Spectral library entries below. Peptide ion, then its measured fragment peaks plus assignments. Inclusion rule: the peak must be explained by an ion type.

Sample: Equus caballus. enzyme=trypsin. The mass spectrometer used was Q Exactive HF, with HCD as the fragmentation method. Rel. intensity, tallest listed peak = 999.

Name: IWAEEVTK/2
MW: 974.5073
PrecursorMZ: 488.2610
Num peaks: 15
129.103 159 y_1-H2O
130.087 115 y_1-NH3
147.113 201 y_1
159.092 178 Imm-W
248.161 165 y_2
272.175 347 a_2
300.169 140 b_2
330.129 165 AEE internal
347.228 69 y_3
423.209 89 y_7-NH3++
429.198 74 AEEV internal
476.272 89 y_4
605.316 108 y_5
676.351 999 y_6
862.428 501 y_7
Assignment confidence: 0.99

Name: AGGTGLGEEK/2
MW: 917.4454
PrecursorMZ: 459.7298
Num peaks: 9
101.071 148 a_2
129.066 132 b_2
129.102 519 y_1-H2O
130.087 292 y_1-NH3
147.113 999 y_1
415.207 95 y_9-H2O++
462.222 111 y_4
632.326 165 y_6
847.419 122 y_9
Assignment confidence: 0.99

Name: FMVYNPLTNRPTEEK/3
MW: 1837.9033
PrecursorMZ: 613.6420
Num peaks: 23
231.116 77 MV internal
235.145 293 VY-CO internal
251.121 999 a_2
258.145 96 y_2-H2O
263.141 179 VY internal
276.154 97 y_2
278.113 178 YN internal
279.116 542 b_2
377.182 95 VYN internal
378.183 104 b_3
592.817 636 y_10++
641.332 79 y_11-NH3++
641.828 83 y_11-NH3++ iso1
649.840 310 y_11++
731.371 272 y_12++
731.871 348 y_12++ iso1
780.904 304 y_13++
781.404 433 y_13++ iso1
873.442 83 y_7
974.490 246 y_8
1087.579 87 y_9
1184.628 423 y_10
1298.666 92 y_11
Assignment confidence: 0.99

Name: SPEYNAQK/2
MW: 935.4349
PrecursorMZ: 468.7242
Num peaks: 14
102.055 243 Imm-E
129.102 731 y_1-H2O
130.086 416 y_1-NH3
136.076 342 Imm-Y
147.113 812 y_1
157.097 999 a_2
185.092 684 b_2
258.145 207 y_2-NH3
275.172 207 y_2
314.137 195 b_3
346.211 159 y_3
460.254 256 y_4
623.312 389 y_5
752.362 279 y_6
Assignment confidence: 0.99